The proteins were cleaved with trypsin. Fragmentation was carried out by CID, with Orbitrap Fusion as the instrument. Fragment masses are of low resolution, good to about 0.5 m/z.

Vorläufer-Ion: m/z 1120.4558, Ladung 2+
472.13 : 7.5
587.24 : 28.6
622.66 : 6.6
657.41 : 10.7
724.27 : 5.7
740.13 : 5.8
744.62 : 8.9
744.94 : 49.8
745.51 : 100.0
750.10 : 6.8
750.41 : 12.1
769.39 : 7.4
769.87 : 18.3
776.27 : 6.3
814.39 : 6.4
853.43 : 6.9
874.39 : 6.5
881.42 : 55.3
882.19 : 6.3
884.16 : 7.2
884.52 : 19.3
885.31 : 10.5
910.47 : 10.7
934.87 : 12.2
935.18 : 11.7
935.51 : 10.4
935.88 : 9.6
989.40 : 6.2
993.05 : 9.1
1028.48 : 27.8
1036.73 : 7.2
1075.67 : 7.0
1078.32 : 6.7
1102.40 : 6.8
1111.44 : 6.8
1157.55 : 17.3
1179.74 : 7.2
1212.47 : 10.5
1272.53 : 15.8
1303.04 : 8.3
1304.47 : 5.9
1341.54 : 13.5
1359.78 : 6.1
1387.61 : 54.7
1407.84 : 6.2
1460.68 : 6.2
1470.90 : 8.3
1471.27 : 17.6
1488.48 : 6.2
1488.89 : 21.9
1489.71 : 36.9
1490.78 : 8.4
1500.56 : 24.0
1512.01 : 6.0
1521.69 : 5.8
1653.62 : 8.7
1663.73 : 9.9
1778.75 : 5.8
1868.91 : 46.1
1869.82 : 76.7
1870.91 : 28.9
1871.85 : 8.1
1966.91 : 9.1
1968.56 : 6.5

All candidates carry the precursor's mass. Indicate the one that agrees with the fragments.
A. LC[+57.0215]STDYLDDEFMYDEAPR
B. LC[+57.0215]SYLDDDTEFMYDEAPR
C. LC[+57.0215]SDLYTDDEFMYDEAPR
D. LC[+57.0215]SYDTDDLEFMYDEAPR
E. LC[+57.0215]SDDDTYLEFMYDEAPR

The peptide is LC[+57.0215]STDYLDDEFMYDEAPR (A).

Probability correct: 0.99
Annotated peaks: y4 472.13, y5 587.24, y6 750.41, b7 853.43, y7 881.42, y8 1028.48, prec-H2O 2+ 1111.44, y9 1157.55, b10 1212.47, y10 1272.53, b11-H2O 1341.54, y11 1387.61, y12 1500.56, b13 1653.62, y13 1663.73, y14 1778.75, y16 1966.91